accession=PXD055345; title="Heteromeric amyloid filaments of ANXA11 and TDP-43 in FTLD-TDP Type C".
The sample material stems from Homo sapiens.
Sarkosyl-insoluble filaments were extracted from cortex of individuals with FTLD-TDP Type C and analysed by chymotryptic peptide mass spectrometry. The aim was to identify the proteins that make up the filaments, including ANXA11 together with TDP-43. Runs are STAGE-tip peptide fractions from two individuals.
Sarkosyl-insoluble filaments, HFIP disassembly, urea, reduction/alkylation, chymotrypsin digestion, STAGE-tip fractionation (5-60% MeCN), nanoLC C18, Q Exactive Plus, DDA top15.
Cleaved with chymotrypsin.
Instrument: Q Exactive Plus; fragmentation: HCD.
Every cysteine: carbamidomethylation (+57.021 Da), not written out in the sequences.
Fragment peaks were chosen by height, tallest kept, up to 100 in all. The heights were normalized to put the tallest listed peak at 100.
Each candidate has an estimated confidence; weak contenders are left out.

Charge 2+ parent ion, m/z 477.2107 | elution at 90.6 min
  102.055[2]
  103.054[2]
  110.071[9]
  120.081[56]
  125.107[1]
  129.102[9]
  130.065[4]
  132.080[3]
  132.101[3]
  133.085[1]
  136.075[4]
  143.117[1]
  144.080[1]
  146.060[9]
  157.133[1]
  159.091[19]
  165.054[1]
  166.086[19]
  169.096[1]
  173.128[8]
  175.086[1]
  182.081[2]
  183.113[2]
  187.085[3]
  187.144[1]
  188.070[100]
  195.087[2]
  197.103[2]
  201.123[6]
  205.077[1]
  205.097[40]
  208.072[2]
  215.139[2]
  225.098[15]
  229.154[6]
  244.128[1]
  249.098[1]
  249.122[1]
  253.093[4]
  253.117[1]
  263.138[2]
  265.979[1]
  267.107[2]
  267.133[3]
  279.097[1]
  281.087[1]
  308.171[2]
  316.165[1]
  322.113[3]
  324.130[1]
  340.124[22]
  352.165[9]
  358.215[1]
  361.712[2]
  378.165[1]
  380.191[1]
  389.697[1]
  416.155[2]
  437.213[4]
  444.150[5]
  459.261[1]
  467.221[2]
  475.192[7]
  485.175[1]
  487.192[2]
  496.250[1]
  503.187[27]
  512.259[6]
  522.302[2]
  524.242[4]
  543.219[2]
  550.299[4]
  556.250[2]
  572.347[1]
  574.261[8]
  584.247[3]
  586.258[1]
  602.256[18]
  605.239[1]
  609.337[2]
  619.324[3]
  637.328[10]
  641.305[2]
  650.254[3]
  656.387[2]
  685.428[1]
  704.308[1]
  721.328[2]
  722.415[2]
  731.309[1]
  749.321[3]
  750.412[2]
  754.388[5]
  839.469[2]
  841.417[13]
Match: SHDYVFW
Probability correct: 99%
PTMs: none | Chemical formula: C47H56N10O12 | Calculated monoisotopic mass: 952.4079 Da | Error: -1.1 ppm | Bonds covered: 5 of 6 | Neutral mass: 952.407 Da | Stretches of unproven order: S1-H2
What each peak is:
120.081 F immonium
205.097 y1+
503.187 b4+
340.124 b3+
159.091 W immonium
602.256 b5+
225.098 b2+
110.071 H immonium
352.165 y2+
574.261 a5+
475.192 a4+
253.093 int. HD
136.075 Y immonium
322.113 b3-H2O+
187.085 y1-H2O+
749.321 b6+
584.247 b5-H2O+
721.328 a6+
197.103 a2+
416.155 int. HDY
263.138 int. YV
378.165 int. DYV
279.097 int. DY
731.309 b6-H2O+
485.175 b4-H2O+